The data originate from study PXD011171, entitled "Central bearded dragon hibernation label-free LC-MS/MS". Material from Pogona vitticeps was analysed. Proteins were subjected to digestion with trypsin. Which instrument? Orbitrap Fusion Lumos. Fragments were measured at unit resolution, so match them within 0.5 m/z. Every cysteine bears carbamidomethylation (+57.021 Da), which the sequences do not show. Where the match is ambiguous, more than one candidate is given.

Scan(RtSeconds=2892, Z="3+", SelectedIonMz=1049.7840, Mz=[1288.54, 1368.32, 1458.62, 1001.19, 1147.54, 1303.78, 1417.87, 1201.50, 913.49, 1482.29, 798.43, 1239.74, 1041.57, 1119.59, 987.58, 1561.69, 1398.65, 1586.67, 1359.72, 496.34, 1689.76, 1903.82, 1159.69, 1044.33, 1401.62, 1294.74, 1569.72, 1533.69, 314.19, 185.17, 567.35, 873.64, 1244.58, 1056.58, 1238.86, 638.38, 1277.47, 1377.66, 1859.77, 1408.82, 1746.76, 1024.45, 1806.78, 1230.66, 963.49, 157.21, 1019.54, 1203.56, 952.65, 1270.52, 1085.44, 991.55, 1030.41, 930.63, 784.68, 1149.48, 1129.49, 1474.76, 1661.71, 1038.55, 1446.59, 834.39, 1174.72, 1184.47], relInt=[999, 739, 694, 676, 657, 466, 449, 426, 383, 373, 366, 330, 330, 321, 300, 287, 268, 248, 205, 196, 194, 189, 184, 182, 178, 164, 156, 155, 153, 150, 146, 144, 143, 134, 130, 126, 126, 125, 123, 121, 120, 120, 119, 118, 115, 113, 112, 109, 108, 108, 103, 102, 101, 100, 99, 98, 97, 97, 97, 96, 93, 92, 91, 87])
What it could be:
* ALEVEECRCPPGYQGLSCQDCAAGYTR [confident]
Modified residues: only the fixed ones; Elemental formula: C128H199N39O46S4; Precursor error: -0.4 ppm; Backbone bonds with an ion: 21 of 26; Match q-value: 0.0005; Protein match: Basement membrane-specific heparan sulfate proteoglycan core protein isoform X1 (HSPG2, A0ABM5EK37); Residues: 1814-1840; Species: Pogona vitticeps; Stretches of unproven order: A1-L2, C7-R8, G24-R27
Identified fragments:
a2 157.21
b2 185.17
b3 314.19
y4 496.34
y5 567.35
y6 638.38
y7 798.43
y8 913.49
b16^2+ 930.63
y17^2+ 952.65
b8 987.58
y18^2+ 1001.19
y9-17 1024.45
y9 1041.57
b9-18 1129.49
b9 1147.54
y10-17 1184.47
y10 1201.50
y21^2+ 1238.86
b10 1244.58
y11-18 1270.52
y11 1288.54
y22-18^2+ 1294.74
y22^2+ 1303.78
y23^2+ 1368.32
b12 1398.65
y12 1401.62
y24-18^2+ 1408.82
y24^2+ 1417.87
y13 1458.62
y25^2+ 1482.29
b13 1561.69
y14-17 1569.72
y14 1586.67
b14 1689.76
b15 1746.76
y16 1806.78
b16 1859.77
y17 1903.82